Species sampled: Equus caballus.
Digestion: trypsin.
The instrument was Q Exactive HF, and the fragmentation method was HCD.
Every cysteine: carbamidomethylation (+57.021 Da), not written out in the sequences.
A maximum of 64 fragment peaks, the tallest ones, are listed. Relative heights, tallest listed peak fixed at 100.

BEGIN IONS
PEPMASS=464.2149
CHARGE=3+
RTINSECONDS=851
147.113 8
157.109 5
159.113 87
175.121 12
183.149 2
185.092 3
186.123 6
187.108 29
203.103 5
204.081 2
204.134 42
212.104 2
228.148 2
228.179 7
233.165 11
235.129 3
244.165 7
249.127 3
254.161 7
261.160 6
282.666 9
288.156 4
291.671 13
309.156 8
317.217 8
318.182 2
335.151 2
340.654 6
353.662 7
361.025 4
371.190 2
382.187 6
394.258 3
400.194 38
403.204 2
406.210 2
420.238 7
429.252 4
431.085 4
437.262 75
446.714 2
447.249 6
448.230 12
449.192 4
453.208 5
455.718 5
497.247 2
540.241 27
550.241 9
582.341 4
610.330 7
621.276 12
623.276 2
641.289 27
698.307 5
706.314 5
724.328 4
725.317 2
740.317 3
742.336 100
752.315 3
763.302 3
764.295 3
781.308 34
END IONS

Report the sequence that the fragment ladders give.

The 3+ precursor ion, m/z 464.2149, has neutral mass 1389.623 Da.

y ions in order from the C-terminus, measured from water plus a proton (19.018):
y1 175.121: +156.103 = R
y2 335.151: +160.030 = C(+57.02)
y3 449.192: +114.041 = N
y4 550.241: +101.049 = T
y5 621.276: +71.035 = A
y6 781.308: +160.032 = C(+57.02)
Difference between MH+ and the last y ion: 609.32 = an unread stretch

b ladder (N-terminus first), start = proton (1.007):
b? 400.194: +399.187 = an unread stretch
b? 497.247: +97.053 = P
b? 610.330: +113.083 = L/I

These steps get as far as [399.187 Da]PLCATNCR, leaving the gaps open. I and L are not distinguished.

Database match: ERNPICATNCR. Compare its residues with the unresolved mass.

The gap of 399.187 is ERN, calculated 399.187.
Total: 1389.624 Da calculated, 1389.623 Da from the precursor.

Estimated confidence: 99%
Assigned peaks: 400.19 (b3), 781.31 (y6), 175.12 (y1), 621.28 (y5), 550.24 (y4), 610.33 (b5), 382.19 (b3-H2O), 157.11 (y1-H2O), 449.19 (y3), 249.13 (b4^2+), 763.30 (y6-H2O), 497.25 (b4), 335.15 (y2)